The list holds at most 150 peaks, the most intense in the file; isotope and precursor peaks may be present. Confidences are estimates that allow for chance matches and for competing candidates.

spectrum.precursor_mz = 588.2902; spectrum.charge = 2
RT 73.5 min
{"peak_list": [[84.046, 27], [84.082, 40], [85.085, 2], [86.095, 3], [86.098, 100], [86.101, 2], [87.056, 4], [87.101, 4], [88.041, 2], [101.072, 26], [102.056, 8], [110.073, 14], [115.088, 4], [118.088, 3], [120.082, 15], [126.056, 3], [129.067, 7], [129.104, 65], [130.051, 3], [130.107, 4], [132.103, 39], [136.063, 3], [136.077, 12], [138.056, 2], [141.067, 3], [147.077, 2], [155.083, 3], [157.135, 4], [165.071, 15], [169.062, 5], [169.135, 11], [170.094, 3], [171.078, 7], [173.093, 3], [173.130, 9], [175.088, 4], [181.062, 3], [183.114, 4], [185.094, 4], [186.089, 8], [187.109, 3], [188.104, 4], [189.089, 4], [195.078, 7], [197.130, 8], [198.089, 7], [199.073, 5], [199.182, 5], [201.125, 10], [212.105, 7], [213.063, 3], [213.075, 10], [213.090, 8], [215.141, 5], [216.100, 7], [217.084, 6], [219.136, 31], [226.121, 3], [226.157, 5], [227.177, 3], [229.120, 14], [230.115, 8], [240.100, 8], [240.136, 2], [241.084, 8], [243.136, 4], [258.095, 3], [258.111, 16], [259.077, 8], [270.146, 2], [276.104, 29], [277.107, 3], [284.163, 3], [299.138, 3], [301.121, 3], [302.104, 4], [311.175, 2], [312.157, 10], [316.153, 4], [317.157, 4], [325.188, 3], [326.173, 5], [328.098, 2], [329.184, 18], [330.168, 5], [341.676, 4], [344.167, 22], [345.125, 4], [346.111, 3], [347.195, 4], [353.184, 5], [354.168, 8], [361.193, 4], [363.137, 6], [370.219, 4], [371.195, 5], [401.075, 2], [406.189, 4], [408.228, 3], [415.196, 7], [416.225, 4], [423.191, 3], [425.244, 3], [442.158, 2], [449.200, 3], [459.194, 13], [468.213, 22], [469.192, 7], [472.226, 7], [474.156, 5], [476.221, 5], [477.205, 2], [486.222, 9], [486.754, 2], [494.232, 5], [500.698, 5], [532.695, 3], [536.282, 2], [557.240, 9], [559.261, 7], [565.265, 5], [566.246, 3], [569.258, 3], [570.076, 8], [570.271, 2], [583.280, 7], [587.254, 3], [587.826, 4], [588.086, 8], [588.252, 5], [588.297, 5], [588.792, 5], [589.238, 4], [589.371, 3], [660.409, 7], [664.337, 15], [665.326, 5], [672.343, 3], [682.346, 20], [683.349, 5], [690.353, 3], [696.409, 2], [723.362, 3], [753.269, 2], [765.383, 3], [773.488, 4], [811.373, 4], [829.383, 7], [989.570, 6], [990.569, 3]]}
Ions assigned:
- 86.10: Imm-L/I
- 132.10: y1+
- 219.14: y2+
- 276.10: internal M(+15.99)Q
- 84.05: Imm-E-H2O
- 101.07: a1+
- 468.21: b4-H2O+
- 344.17: internal PVM(+15.99)
- 682.35: b6+
- 329.18: y3-H2O+
- 258.11: b2+
- 664.34: b6-H2O+
- 229.12: internal ID
- 459.19: internal DPVM(+15.99)
- 169.14: internal PV-CO
- 201.13: y2-H2O+
- 312.16: internal DPV
- 486.22: b4+
- 230.12: a2+
- 241.08: b2-NH3+
- 240.10: b2-H2O+
- 197.13: internal PV
- 102.06: Imm-E
- 354.17: b3-NH3+
- 213.09: internal DP
- 472.23: internal PVM(+15.99)Q
- 198.09: internal QS-H2O
- 559.26: internal PVM(+15.99)QS
- 583.28: b5+
- 829.38: b7+
- 469.19: b4-NH3+
- 216.10: internal QS
- 363.14: internal M(+15.99)QS
- 353.18: b3-H2O+
- 371.20: b3+
- 494.23: y4+
- 326.17: internal IDP
- 588.79: parent++ isotope
- 476.22: y4-H2O+
- 565.27: b5-H2O+
- 330.17: y3-NH3+
- 665.33: b6-NH3+
- 683.35: b6+ isotope
- 215.14: internal EI-CO
- 588.30: parent++
- 811.37: b7-H2O+
- 345.13: internal M(+15.99)QS-H2O
- 243.14: internal EI
- 347.20: y3+
- 87.10: Imm-L/I isotope
- 188.10: internal QS-CO
- 185.09: internal DP-CO
- 566.25: b5-NH3+
- 277.11: internal M(+15.99)Q isotope
- 425.24: internal IDPV
- 690.35: y6+
- 765.38: b7-CH4SO+
- 672.34: y6-H2O+
- 477.21: y4-NH3+
- 88.04: Imm-D
Proposed sequence: QEIDPVM(+15.99)QSL, almost certain
Mods: oxidation on M7
Chemical formula: C49H82N12O19S
Calculated monoisotopic mass: 1174.5540 Da
Intensity explained: 57%
Bond coverage: 8 of 9
Order not fixed by the main ion series: Q1-E2

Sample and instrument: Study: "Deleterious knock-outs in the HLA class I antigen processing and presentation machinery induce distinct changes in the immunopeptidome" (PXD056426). The sample was prepared from Homo sapiens. Sample conditions: strain: HAP1; material: cultured cells; extract: HLA class I immunopeptides (W6/32 immunoprecipitation). The peptides were not produced by a protease digestion step. Instrument and fragmentation method: Q Exactive HF, HCD.